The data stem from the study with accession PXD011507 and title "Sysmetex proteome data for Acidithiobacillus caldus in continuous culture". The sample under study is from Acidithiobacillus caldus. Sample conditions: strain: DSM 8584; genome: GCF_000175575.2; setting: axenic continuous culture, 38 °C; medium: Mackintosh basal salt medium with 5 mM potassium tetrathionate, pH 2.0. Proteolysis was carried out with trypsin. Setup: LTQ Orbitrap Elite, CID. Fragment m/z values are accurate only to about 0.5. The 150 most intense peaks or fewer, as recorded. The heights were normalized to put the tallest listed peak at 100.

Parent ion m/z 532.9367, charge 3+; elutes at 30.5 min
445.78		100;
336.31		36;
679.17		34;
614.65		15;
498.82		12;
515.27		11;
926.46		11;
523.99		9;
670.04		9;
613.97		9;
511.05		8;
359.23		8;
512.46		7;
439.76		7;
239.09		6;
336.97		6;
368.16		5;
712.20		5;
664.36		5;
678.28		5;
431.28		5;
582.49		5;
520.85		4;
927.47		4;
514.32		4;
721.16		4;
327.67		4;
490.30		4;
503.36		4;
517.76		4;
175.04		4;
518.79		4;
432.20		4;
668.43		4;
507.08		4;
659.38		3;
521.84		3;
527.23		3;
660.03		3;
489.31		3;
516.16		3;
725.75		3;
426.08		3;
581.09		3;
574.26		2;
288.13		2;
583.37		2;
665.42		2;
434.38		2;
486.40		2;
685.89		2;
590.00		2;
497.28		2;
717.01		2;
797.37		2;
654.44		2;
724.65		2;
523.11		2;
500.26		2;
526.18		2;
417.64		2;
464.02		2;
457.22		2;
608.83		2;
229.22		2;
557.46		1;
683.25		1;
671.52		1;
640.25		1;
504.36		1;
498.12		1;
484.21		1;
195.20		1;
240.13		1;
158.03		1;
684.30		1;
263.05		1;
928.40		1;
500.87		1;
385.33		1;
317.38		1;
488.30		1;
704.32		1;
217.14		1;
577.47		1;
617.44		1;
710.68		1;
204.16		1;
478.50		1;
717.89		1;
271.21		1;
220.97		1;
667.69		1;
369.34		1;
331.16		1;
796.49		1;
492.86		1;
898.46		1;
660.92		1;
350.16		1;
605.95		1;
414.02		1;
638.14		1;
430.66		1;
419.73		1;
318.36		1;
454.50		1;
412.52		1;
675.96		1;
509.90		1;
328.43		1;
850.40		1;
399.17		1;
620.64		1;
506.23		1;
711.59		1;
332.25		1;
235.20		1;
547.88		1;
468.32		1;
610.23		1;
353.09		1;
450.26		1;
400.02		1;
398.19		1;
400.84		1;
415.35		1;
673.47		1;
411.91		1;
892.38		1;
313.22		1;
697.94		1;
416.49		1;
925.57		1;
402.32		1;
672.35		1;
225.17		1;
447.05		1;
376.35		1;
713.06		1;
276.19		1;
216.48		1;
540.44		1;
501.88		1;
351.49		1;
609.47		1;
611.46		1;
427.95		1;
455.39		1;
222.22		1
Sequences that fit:
- FDTGRGYEPAATRR (confidence 99%)
Modified residues: none | Calculated monoisotopic mass: 1595.7805 Da | Error: +4.9 ppm | Matched intensity: 33% | Bond coverage: 5 of 13 | From protein: DNA-directed RNA polymerase subunit alpha (rpoA, A0A1E7YTV7) | Neutral mass: 1595.788 Da | Order not fixed by the main ion series: F1-D2, T3-R5, G6-E8, A10-R13
Ions assigned: 175.04 -> y1, 511.05 -> y9(2+), 445.78 -> y12(3+), 926.46 -> b8, 512.46 -> b9(2+), 336.31 -> y6(2+) or a3, 927.47 -> b8+i